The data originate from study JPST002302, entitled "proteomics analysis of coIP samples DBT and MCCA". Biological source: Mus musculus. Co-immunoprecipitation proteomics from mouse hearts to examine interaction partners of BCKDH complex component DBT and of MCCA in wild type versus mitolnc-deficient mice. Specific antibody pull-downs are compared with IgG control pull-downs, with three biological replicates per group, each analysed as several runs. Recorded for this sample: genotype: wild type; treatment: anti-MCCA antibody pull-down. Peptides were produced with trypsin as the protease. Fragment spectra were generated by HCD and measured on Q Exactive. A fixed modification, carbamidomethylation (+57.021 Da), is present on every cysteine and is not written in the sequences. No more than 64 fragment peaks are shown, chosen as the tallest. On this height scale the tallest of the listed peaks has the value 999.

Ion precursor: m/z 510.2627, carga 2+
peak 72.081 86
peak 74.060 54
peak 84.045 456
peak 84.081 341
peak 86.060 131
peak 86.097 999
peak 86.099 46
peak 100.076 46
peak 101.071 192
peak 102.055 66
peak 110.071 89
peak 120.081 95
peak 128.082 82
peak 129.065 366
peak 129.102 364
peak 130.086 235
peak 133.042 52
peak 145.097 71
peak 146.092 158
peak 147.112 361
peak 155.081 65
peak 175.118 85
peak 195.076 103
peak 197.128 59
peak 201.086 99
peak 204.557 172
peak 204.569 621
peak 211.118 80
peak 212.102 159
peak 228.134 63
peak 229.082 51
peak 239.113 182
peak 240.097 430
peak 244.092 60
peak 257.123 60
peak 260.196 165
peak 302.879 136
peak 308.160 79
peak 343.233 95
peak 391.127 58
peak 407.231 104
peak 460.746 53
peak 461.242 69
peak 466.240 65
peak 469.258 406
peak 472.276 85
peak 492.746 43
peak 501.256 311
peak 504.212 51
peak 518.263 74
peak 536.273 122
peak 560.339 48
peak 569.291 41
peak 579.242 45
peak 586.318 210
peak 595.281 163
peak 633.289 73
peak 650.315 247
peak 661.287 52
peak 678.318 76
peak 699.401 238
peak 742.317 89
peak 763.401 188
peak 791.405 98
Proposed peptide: QQLNEM[Oxidation]LK
Reliability: 0.99
Other possibilities: -
Molecular formula: C42H74N12O15S
Monoisotopic mass: 1018.5117 Da
Precursor mass error: -0.9 ppm
Explained intensity: 61%
Source protein: Dystrophin (Dmd, P11531)
Position in protein: 2566-2573
Species: Mus musculus
Measured neutral mass: 1018.511 Da
Stretches of unproven order: none
Labelled peaks: imm(E-H2O) 84.045 | imm(K-NH3) 84.081 | imm(L/I) 86.097 | a1 101.071 | imm(E) 102.055 | y1-H2O 129.102 | y1-NH3 130.086 | y1 147.112 | internal LN 228.134 | b2-H2O 239.113 | b2-NH3 240.097 | internal NE 244.092 | b2 257.123 | y2 260.196 | y3-CH4SO 343.233 | internal NEM[Oxidation] 391.127 | y3 407.231 | b4-H2O 466.240 | y4-CH4SO 472.276 | prec-H2O^2+ 501.256 | internal LNEM[Oxidation] 504.212 | y4-H2O 518.263 | y4 536.273 | y5-CH4SO 586.318 | b5-H2O 595.281 | y5-NH3 633.289 | y5 650.315 | y6-CH4SO 699.401 | b6-H2O 742.317 | y6 763.401